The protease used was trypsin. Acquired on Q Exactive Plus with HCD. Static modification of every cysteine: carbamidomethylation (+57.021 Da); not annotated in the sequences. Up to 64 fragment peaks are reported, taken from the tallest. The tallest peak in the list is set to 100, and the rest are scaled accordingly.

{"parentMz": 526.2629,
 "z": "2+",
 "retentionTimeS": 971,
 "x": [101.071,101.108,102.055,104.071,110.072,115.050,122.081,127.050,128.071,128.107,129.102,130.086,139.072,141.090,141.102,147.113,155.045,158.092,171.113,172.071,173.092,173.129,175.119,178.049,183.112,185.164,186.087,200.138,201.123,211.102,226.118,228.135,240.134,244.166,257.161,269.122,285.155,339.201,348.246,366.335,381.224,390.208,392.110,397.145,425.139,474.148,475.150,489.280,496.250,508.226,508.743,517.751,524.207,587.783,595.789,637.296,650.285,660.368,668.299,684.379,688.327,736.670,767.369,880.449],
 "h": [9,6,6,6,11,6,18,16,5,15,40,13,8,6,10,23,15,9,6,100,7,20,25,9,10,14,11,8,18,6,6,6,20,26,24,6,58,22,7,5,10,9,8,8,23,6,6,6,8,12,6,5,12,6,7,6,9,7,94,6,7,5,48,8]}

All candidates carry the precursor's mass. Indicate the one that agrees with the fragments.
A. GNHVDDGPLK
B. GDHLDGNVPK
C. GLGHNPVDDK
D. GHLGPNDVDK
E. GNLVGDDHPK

Choose E, GNLVGDDHPK. Tally of matched b and y ions: 3 for A, 2 for B, 3 for C, 1 for D and 9 for E.

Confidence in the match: 0.99
What each peak is: y(1) = 147.11, y(2) = 244.17, y(3) = 381.22, y(4) = 496.25, y(6) = 668.30, y(7) = 767.37, y(8) = 880.45, b(2) = 172.07, b(3) = 285.16, y(1)-H2O = 129.10, y(1)-NH3 = 130.09, y(6)-H2O = 650.29, b(2)-NH3 = 155.05, a(3) = 257.16, precursor-NH3^2+ = 517.75, int(NL-CO) = 200.14, int(NL) = 228.14, int(GDDH) = 425.14, imm(K) = 101.11, imm(H) = 110.07